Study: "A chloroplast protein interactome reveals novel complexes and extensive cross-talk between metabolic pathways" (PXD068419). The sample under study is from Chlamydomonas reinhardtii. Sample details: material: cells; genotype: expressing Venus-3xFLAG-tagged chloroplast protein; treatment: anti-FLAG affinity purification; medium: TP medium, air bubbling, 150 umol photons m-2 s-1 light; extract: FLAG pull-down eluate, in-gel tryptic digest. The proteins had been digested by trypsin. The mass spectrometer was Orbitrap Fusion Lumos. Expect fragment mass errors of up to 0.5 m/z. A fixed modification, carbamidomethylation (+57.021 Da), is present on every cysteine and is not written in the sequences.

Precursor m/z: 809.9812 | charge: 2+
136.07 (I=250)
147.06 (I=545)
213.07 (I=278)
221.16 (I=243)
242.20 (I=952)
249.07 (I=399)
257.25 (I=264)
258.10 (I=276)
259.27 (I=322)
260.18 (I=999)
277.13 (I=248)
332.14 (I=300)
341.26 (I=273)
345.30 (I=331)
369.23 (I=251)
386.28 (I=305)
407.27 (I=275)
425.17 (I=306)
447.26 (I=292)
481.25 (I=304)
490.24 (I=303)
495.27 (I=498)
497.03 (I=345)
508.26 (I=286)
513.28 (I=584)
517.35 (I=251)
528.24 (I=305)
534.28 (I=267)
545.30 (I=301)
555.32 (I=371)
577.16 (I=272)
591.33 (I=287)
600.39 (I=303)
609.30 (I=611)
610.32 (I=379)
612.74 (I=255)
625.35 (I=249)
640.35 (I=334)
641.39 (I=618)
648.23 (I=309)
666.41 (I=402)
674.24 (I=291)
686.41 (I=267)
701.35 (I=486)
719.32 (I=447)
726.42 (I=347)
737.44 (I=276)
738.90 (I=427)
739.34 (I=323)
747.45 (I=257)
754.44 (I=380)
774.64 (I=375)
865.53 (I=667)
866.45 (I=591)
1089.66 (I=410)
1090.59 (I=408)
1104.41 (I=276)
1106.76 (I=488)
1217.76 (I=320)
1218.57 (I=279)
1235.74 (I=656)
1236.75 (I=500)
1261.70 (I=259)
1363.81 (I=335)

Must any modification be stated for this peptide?
None.

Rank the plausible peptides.
AALKEQIKQTTFLK
Chance of being right: 99%
Alternatives: n/a

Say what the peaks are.
y1 147.06
y2-H2O 242.20
y2 260.18
y3 407.27
b5-H2O 495.27
y4 508.26
b5 513.28
y5-H2O 591.33
y5 609.30
b6 641.39
y6 737.44
y12^2+ 738.90
b7 754.44
y13^2+ 774.64
y7 865.53
y9 1106.76
y10 1235.74
y10 13C 1236.75
y11 1363.81

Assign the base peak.
m/z 260.18 is y2: the last 2 residues (LK), charge 1+.

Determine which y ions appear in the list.
y1, y2, y3, y4, y5, y6, y7, y9, y10, y11, y12 and y13.

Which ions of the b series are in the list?
b5, b6 and b7.

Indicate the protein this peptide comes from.
Small ribosomal subunit protein uS14c (rps14, Q9GGE2), residues 25 to 38.